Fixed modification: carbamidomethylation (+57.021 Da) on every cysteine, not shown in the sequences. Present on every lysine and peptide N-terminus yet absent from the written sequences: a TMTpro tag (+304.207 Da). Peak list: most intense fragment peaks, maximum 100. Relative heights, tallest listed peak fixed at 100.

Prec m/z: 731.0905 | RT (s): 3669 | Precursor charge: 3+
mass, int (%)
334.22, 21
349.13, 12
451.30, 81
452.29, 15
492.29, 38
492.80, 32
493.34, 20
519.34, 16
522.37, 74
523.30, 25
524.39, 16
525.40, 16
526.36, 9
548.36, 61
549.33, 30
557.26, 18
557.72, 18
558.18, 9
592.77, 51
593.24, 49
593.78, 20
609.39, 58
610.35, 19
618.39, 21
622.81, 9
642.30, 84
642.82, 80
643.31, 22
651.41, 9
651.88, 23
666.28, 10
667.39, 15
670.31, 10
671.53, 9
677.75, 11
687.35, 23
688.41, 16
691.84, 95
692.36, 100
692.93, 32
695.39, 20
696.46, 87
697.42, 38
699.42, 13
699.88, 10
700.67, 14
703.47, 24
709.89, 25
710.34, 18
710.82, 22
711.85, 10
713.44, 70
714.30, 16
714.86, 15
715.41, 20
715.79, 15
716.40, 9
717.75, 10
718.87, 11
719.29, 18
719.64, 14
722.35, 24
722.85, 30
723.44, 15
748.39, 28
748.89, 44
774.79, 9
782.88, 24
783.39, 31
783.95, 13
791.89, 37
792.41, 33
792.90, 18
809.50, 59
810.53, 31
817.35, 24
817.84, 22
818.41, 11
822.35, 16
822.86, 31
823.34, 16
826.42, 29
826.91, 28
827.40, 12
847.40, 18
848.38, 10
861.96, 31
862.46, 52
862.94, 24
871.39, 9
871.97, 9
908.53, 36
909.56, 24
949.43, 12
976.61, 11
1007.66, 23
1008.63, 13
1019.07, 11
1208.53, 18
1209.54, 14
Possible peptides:
#1 ILNSDEHAVVISSAK (confidence 99%)
Theoretical neutral mass: 2190.2505 Da
Precursor mass error: -0.4 ppm
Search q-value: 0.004
Precursor neutral mass: 2190.250 Da
Order not shown by the fragments: I1-D5
Fragment assignments: b10++ at 692.36 | y4+ at 696.46 | b9++ at 642.30 | y1+ at 451.30 | y2+ at 522.37 | y5+ at 809.50 | y3+ at 609.39 | b8++ at 592.77 | b11++ at 748.89 | y4+ M+1 at 697.42 | b12++ at 791.89 | y6+ at 908.53 | y5+ M+1 at 810.53 | y2+ M+1 at 523.30 | y6+ M+1 at 909.56 | y7+ at 1007.66 | b4-NH3+ at 715.41 | y3+ M+1 at 610.35 | b5+ at 847.40 | b7++ at 557.26 | y1+ M+1 at 452.29 | y7+ M+1 at 1008.63 | b6+ at 976.61 | b5+ M+1 at 848.38

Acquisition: Sample source (organism): Homo sapiens. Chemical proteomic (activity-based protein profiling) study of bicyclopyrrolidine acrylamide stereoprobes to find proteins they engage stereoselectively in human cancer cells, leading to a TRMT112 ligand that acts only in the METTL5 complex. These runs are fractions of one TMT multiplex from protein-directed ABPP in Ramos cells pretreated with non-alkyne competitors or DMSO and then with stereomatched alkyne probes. Experimental condition: strain: Ramos; material: cells; extract: streptavidin enrichment of probe-labelled proteins (protein-directed ABPP); method: TMT multiplex, MS3, Orbitrap; multiplexed conditions: DMSO or competitors FWG-1A, FWG-1B, FWG-2A, FWG-2B (50 µM, 3 h) followed by alkyne probes FWG-3A, FWG-3B, FWG-4A, FWG-4B (10 µM, 1 h); fraction: 07. The proteins had been digested by trypsin. The data were collected using CID fragmentation. Fragments were measured at unit resolution, so match them within 0.5 m/z.